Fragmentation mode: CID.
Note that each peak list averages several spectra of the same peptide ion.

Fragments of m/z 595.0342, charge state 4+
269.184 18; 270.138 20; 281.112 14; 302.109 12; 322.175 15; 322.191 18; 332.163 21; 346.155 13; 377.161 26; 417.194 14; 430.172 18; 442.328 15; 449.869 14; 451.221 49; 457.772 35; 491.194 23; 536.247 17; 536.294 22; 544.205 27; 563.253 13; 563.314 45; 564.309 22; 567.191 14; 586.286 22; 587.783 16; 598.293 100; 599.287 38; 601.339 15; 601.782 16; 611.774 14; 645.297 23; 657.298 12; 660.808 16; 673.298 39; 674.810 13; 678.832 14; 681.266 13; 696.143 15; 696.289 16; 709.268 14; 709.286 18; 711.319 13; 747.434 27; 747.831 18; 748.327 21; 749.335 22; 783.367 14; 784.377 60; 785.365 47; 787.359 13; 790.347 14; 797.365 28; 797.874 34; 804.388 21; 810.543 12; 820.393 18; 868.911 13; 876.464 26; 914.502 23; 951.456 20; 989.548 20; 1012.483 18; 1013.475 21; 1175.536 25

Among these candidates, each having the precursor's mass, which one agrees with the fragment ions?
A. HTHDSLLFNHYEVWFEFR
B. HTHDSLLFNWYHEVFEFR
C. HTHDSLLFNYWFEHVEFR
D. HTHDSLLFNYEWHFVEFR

A; HTHDSLLFNHYEVWFEFR.

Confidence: almost certain, 99%
Identified fragments: 451.221 y3+, 598.293 y4+, 784.377 y5+, 1012.483 y7+, 1175.536 y8+, 787.359 y11++, 491.194 b4+, 346.155 b6++, 804.388 b7+, 951.456 b8+, 601.782 b10++, 747.831 b12++, 797.365 b13++, 673.298 b6-H2O+, 674.810 b11-NH3++, 430.172 int HYE, 544.205 int NHYE, 599.287 y4+ M+1, 748.327 b12++ M+1, 797.874 b13++ M+1, 1013.475 y7+ M+1